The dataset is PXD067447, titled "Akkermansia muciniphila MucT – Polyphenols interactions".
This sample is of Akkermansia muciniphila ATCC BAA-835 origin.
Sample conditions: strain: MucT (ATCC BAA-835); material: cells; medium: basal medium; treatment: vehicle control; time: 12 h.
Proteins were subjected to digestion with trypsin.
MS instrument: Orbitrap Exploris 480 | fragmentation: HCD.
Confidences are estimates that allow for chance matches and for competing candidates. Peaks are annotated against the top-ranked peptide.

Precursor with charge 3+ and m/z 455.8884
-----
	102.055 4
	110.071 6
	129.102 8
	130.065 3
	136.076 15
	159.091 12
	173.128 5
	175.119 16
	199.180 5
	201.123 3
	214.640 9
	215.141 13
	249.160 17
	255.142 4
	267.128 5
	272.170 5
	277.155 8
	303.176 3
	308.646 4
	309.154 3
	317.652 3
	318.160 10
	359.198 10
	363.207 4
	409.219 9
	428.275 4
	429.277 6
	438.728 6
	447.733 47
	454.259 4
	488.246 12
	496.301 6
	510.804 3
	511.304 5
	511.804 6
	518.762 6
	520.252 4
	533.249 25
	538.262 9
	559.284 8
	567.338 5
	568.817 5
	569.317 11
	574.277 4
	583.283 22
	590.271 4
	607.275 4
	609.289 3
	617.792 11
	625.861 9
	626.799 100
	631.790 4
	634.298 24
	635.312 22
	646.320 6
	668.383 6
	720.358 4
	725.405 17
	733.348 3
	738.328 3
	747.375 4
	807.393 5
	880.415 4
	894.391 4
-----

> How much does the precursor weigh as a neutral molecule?
With 1.00728 as the proton mass, (m/z − 1.00728) × 3 = 1364.643 Da.

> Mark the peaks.
y1 +R at 175.12 | y3 +AY at 409.22 | y4 +E at 538.26 | y5 +P at 635.31 | y5 2+ at 318.16 | y6 +C at 738.33 | y4-H2O at 520.25 | y5-H2O 2+ at 309.15 | Imm-E at 102.06 | Imm-Y at 136.08

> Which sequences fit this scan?
LKEEQCPEAYR
Conf.: secure, 99%
Further peaks fit a co-eluting peptide: LSERFSSAESPR (3+, m/z 455.90): b2 at 201.12 | y2 at 272.17 | y4 at 488.25 | y5 at 559.28 | y6 at 646.32 | y7 at 733.35 | y8 at 880.42